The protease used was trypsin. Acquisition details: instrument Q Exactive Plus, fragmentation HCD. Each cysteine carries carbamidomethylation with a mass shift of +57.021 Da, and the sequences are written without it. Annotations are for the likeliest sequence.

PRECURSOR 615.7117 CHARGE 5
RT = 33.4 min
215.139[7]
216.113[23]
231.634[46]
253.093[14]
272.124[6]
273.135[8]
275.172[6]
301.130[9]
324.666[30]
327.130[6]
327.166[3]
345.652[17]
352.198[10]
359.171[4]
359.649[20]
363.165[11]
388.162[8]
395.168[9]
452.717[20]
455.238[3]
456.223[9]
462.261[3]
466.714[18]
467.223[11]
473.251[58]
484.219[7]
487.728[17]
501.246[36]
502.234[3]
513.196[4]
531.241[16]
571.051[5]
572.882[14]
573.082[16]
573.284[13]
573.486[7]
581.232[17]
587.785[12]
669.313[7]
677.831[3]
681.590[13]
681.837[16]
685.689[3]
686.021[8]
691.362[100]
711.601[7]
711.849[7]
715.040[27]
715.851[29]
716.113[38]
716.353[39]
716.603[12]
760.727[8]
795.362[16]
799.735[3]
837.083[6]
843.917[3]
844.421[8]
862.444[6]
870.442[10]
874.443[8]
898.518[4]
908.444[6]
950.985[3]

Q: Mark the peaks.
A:
462.261 → y(3)
231.634 → y(3)(2+)
324.666 → y(5)(2+)
487.728 → y(8)(2+)
531.241 → y(9)(2+)
587.785 → y(10)(2+)
669.313 → y(11)(2+)
874.443 → y(15)(2+)
691.362 → y(18)(3+)
715.040 → y(19)(3+)
760.727 → y(20)(3+)
837.083 → y(22)(3+)
908.444 → y(24)(3+)
572.882 → y(25)(5+)
215.139 → b(2)
352.198 → b(3)
467.223 → b(4)
795.362 → b(7)
466.714 → b(8)(2+)
502.234 → b(9)(2+)
950.985 → b(17)(2+)
327.130 → int(PND)
513.196 → int(PNDAD)
573.082 → y(25)(5+) M+1
573.284 → y(25)(5+) M+2
573.486 → y(25)(5+) M+3

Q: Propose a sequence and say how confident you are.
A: TLHDVNDHAPARPLSLYISPNDADMRR, almost certain